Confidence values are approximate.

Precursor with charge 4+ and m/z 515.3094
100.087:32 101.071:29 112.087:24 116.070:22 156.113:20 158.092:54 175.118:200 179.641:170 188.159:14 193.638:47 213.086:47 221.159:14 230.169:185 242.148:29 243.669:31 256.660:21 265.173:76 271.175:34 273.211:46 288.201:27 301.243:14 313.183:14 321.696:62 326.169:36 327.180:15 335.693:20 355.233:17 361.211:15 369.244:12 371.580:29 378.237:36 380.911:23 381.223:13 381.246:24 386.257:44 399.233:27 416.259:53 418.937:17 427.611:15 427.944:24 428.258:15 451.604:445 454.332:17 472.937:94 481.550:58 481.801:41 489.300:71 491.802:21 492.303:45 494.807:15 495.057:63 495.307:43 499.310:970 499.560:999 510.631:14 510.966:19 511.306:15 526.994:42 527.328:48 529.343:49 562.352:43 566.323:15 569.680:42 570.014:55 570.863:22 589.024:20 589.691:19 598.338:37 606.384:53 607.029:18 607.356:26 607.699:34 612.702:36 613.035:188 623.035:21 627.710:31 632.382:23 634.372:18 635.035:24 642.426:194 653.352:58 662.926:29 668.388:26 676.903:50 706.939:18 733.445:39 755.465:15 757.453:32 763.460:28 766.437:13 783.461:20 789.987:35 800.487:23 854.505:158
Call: [TMT6plex]-RM[Oxidation]NSIK[TMT6plex]PDLIQLR (firm)
Mods: a TMT 6/10/11-plex tag on the N-terminus, oxidation on M2 and a TMT 6/10/11-plex tag on K6; Theoretical neutral mass: 2057.2185 Da; Precursor error: -4.9 ppm; Intensity explained: 56%; Cleavages seen: 11 of 12; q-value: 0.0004; Protein match: Phosphatidylinositol 3-kinase regulatory subunit alpha (Pik3r1, P26450); Protein's organism: Mus musculus; Neutral mass: 2057.208 Da
Marked peaks: {"499.560": "precursor-CH4SO^4 13C", "499.310": "precursor-CH4SO^4", "175.118": "y1", "642.426": "y5", "230.169": "intact tag", "854.505": "y7", "472.937": "b8^3", "265.173": "y4^2", "158.092": "y1-NH3", "416.259": "y3", "606.384": "y8^2", "529.343": "y4", "193.638": "b1^2", "271.175": "y2-NH3", "757.453": "y6", "101.071": "immonium Q", "662.926": "y9^2", "763.460": "y11^2", "288.201": "y2", "399.233": "y3-NH3", "112.087": "immonium R-NH3", "256.660": "y4-NH3^2", "783.461": "b5-CH4SO", "510.966": "b9^3 13C", "510.631": "b9^3"}

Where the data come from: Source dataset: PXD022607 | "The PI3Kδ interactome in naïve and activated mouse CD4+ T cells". Sample source (organism): Mus musculus. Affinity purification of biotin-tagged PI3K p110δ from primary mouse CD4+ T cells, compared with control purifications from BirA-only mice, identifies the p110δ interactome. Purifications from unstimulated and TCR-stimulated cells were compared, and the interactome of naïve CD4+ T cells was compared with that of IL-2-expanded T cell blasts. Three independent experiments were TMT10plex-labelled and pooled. Experimental condition: material: CD4+ T cell blasts; extract: streptavidin affinity purification; mixed: p110δ-AviTag vs control pull-down, unstimulated vs TCR-stimulated. Proteolysis: trypsin. The fragmentation method was HCD, and the measurements were made on Q Exactive Plus.